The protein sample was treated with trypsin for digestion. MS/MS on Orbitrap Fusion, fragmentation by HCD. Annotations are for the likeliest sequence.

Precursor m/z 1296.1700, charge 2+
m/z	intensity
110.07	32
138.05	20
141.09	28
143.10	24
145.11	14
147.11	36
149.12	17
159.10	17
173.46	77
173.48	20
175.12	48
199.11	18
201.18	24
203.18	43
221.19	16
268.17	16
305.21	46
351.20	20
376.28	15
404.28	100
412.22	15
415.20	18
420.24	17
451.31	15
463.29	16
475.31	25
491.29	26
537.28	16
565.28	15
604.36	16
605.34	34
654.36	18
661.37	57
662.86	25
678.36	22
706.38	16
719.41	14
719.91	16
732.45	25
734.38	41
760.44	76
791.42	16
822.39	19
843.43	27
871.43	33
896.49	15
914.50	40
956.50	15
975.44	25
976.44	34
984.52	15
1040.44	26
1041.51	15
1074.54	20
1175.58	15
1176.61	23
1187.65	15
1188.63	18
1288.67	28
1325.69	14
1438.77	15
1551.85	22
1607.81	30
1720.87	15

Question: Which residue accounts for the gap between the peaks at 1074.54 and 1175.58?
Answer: The two peaks differ by 101.04; this matches threonine (T), residue mass 101.05.

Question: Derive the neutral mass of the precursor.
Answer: 2590.325 Da = 2 × (m/z − 1.00728).

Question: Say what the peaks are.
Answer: 175.12 y1+; 914.50 y9+; 1074.54 y10+; 1175.58 y11+; 1288.67 y12+; 1607.81 y15+; 1720.87 y16+; 491.29 b1+; 605.34 b2+; 734.38 b3+; 871.43 b4+; 984.52 b5+; 896.49 y9-H2O+; 463.29 a1+; 706.38 a3+; 110.07 imm. H; 305.21 whole tag

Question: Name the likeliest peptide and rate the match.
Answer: [iTRAQ8plex]-WNEHLGYVLTC[Carbamidomethyl]PSNLGTGLR (prob. 99%)

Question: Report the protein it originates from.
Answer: Creatine kinase M-type (CKM, Q5XLD3), residues 273 to 292 (shared; other genes: 1).